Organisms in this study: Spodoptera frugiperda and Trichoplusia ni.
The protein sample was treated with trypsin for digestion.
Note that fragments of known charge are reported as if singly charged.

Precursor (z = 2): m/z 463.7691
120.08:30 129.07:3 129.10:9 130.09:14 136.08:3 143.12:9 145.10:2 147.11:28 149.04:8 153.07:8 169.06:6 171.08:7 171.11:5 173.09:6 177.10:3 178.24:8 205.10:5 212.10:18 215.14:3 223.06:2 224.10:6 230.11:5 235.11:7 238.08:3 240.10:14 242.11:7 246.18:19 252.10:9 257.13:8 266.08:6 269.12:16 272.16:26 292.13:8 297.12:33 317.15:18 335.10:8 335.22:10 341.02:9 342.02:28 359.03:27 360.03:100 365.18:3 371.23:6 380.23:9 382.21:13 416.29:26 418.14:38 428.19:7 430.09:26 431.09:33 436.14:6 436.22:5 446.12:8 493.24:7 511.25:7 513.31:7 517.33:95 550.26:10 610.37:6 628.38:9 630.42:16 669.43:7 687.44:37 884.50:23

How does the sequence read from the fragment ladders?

With m/z 463.7691 and charge 2+, the precursor has a neutral mass of 925.524 Da.

y ladder, read from the C-terminal end, beginning with water plus a proton (19.018):
y1 147.11: +128.09 = K
y2 246.18: +99.07 = V
y4 416.29: +170.11 = a gap consistent with A + V, or G + L/I
y5 517.33: +101.04 = T
y6 630.42: +113.09 = L/I
y7 687.44: +57.02 = G
From the last y ion to the whole peptide (MH+): 239.09 = a gap (residues unknown)

Reading the b ions from the N-terminus, with a proton (1.007) as the start:
b 169.06: +168.05 = a gap (residues unknown)
b 240.10: +71.04 = A
b 297.12: +57.02 = G
b 511.25: +214.13 = a gap consistent with L/I + T

So far the sequence reads <168.05>AGLT<170.11>VK, with masses in place of the unread parts. L = Leu or Ile.

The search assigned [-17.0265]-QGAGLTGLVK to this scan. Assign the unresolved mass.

- [-17.0265]-QG: calculated 168.053, observed 168.05
- GL: calculated 170.106, observed 170.11
Calculated mass 925.523 Da; observed 925.524 Da.

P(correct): 0.99
Fragment assignments:
mz,ion
147.11,y_1
246.18,y_2
416.29,y_4
517.33,y_5
630.42,y_6
687.44,y_7
169.06,b_2
240.10,b_3
297.12,b_4
511.25,b_6
129.10,y_1-H2O
130.09,y_1-NH3
669.43,y_7-H2O
335.22,y_7-H2O^2
371.23,y_8-NH3^2
493.24,b_6-H2O
550.26,b_7-H2O
212.10,a_3
269.12,a_4
272.16,internal-GLT